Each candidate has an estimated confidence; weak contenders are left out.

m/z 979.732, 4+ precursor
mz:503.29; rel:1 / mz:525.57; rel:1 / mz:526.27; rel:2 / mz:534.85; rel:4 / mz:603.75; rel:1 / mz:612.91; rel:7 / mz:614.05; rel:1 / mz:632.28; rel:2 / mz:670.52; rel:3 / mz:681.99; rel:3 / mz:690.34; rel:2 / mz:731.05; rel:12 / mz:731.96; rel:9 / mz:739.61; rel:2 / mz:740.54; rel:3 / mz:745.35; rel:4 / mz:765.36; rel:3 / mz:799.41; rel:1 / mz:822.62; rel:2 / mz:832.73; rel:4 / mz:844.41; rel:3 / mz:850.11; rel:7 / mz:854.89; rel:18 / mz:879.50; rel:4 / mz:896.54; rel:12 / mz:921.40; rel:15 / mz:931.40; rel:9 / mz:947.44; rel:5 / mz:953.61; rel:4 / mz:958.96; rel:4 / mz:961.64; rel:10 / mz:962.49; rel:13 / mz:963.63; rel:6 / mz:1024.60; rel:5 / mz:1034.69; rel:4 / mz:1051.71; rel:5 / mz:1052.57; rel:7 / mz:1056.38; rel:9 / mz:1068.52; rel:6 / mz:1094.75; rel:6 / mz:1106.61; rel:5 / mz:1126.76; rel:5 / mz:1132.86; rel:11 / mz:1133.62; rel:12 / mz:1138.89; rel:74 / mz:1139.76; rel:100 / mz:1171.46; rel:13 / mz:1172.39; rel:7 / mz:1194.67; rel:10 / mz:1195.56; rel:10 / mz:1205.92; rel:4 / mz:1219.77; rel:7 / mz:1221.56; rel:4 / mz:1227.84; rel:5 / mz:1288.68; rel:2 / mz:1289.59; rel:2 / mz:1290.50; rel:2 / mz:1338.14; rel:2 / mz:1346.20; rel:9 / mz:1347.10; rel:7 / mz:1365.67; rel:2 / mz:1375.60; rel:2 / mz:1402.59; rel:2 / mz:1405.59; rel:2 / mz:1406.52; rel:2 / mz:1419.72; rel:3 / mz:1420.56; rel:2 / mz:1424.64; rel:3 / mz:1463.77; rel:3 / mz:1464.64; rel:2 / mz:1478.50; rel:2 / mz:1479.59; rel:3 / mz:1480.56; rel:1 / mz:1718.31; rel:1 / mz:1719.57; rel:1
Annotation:
745.35 y6
844.41 y7 +V
931.40 y8 +S
1068.52 y9 +H
534.85 y9^2+
612.91 y11^2+ +GV
670.52 y12^2+ +D
850.11 y15^2+ +TEE
1034.69 y18^2+ +KQL
1056.38 y27^3+
1132.86 y29^3+ +DN
1194.67 y30^3+ +W
1106.61 b9
1419.72 b12 +LAE
1052.57 b17^2+
1288.68 b21^2+
1346.20 b22^2+ +D
961.64 y17-18^2+
1402.59 b12-17
1420.56 b12 M+1
Call: AYVWDNNKDLAEWLEKQLTEEDGVHSVIEENIK selected as M+1
Assignment confidence: 90%
Calculated mass: 3913.9010 Da
Explained intensity: 21%
Protein match: Acetyl-CoA carboxylase 1 (ACACA, Q13085)
Residues: 2261-2293

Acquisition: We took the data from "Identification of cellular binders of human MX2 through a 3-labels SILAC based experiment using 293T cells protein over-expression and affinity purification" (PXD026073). Sample origin: Homo sapiens. The study searches for cellular proteins that bind the interferon-induced antiviral protein MX2 in human 293T cells. Tagged MX2, MX1, the MX2 R11-13A mutant, GFP or GFP fused to the MX2 amino-terminal domain, or empty vector were over-expressed in cells labelled by 3-plex SILAC, affinity purified, pooled and compared by binding protein ratios. Recorded for this sample: strain: 293T; material: cell lysate; extract: streptavidin affinity purification. Digested with trypsin. Instrument | LTQ Orbitrap Velos. MS2 resolution: low (0.5 m/z tolerance).